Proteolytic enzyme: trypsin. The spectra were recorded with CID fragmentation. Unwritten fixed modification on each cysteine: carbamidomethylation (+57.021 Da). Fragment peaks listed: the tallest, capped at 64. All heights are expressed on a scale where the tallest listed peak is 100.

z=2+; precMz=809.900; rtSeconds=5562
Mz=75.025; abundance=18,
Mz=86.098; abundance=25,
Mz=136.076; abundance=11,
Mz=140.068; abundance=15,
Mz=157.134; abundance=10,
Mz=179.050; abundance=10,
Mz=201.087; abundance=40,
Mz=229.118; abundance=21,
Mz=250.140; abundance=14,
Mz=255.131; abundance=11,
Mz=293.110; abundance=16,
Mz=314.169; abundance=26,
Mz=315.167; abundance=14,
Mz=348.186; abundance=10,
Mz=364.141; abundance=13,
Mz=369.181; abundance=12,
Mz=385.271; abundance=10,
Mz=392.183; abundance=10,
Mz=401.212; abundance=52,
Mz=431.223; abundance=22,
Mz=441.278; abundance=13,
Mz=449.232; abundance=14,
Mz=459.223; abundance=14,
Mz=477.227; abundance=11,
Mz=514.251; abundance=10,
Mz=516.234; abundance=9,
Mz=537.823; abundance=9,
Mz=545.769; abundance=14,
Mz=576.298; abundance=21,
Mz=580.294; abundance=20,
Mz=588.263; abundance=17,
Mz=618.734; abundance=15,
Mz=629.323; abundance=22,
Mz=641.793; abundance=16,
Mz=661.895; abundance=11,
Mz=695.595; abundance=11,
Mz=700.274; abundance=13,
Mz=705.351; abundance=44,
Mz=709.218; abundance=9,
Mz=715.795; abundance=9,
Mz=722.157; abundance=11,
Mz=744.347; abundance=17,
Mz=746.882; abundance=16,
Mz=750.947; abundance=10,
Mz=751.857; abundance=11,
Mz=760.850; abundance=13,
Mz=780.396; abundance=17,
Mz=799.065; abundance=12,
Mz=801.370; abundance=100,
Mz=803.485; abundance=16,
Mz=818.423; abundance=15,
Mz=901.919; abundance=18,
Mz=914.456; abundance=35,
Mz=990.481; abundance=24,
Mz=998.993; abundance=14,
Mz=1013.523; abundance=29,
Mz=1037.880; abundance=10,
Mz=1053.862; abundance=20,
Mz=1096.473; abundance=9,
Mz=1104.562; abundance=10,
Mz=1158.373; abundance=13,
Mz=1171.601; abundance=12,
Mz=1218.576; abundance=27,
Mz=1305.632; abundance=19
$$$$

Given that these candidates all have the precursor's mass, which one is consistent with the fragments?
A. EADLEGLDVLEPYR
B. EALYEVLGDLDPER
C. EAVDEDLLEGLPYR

Which one? B, EALYEVLGDLDPER.

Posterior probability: 99%
Peaks accounted for:
m/z 401.21: y3
m/z 516.23: y4
m/z 629.32: y5
m/z 744.35: y6
m/z 801.37: y7
m/z 914.46: y8
m/z 1013.52: y9
m/z 1305.63: y11
m/z 201.09: b2
m/z 314.17: b3
m/z 477.23: b4
m/z 705.35: b6
m/z 818.42: b7
m/z 990.48: b9
m/z 1218.58: b11
m/z 392.18: y7-H2O^2
m/z 459.22: b4-H2O
m/z 588.26: b5-H2O
m/z 229.12: internal-EV
m/z 293.11: internal-YE
m/z 86.10: immonium L/I
m/z 136.08: immonium Y